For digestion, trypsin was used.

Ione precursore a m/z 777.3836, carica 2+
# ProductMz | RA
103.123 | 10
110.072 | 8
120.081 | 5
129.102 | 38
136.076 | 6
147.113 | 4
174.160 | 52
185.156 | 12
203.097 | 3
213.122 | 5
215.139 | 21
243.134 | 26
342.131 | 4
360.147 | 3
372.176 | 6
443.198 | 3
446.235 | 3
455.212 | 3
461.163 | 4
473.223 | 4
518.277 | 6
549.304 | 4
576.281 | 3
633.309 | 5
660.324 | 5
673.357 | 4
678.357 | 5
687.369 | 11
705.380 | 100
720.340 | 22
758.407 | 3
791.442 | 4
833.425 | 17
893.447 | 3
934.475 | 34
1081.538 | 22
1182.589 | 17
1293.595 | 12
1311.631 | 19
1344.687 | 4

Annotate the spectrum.
  147.11 y1 +K
  518.28 y4 +EEI
  633.31 y5 +D
  720.34 y6 +S
  833.43 y7 +L
  934.48 y8 +T
  1081.54 y9 +F
  1182.59 y10 +T
  1311.63 y11 +E
  243.13 b2 +IE
  372.18 b3 +E
  473.22 b4 +T
  129.10 y1-H2O
  455.21 b4-H2O
  215.14 a2
  120.08 imm F

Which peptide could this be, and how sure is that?
IEETFTLSDEEIK
How sure: 99%

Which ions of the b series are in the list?
b2, b3 and b4.

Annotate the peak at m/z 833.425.
The peak at m/z 833.425 is y7: the last 7 residues (LSDEEIK), charge 1+.

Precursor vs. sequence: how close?
Computed m/z 777.3827, giving +1.2 ppm error.